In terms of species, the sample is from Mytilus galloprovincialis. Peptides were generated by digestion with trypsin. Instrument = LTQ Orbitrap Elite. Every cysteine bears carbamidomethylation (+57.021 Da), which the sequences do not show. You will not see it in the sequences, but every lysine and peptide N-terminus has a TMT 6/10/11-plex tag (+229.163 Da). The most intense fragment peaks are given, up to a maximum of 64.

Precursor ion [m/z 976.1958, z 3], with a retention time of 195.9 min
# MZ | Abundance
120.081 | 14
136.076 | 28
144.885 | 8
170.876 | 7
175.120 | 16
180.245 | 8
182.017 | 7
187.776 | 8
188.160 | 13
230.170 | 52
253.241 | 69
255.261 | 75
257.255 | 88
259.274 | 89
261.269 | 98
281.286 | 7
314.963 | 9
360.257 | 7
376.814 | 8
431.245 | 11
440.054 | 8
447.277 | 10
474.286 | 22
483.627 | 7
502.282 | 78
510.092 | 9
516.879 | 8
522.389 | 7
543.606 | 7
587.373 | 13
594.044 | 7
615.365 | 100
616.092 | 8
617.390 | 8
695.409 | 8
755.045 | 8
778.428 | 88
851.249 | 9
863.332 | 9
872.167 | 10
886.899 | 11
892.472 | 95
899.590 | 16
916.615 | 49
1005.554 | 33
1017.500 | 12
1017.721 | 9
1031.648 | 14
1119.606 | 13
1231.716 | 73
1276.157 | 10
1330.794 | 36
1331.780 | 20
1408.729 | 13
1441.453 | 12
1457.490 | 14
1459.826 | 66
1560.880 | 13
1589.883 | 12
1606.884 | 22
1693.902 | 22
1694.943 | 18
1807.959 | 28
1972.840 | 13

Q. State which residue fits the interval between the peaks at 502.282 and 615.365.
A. The separation is 113.083, consistent with leucine or isoleucine (L/I) at residue mass 113.084.

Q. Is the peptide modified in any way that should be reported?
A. No modifications to list.

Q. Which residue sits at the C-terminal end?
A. R = arginine.

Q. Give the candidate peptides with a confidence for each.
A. SNALYNLNNSFEVAEDKLGLTR, near certain

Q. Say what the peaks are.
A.
m/z 120.081: Imm-F
m/z 136.076: Imm-Y
m/z 175.120: y1
m/z 230.170: whole tag
m/z 431.245: b2
m/z 474.286: a3
m/z 502.282: b3
m/z 587.373: a4
m/z 615.365: b4
m/z 778.428: b5
m/z 892.472: b6
m/z 899.590: y6-NH3
m/z 916.615: y6
m/z 1005.554: b7
m/z 1031.648: y7
m/z 1119.606: b8
m/z 1231.716: y9
m/z 1330.794: y10
m/z 1459.826: y11
m/z 1589.883: y12-NH3
m/z 1606.884: y12
m/z 1693.902: y13
m/z 1807.959: y14

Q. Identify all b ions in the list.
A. b2, b3, b4, b5, b6, b7 and b8.

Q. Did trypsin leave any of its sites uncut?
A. The sequence shows 1: after K17.

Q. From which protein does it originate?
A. Spectrin beta chain (MGAL_10B079156, A0A8B6DFL6), residues 223 to 244; it is shared, with other genes numbering 1.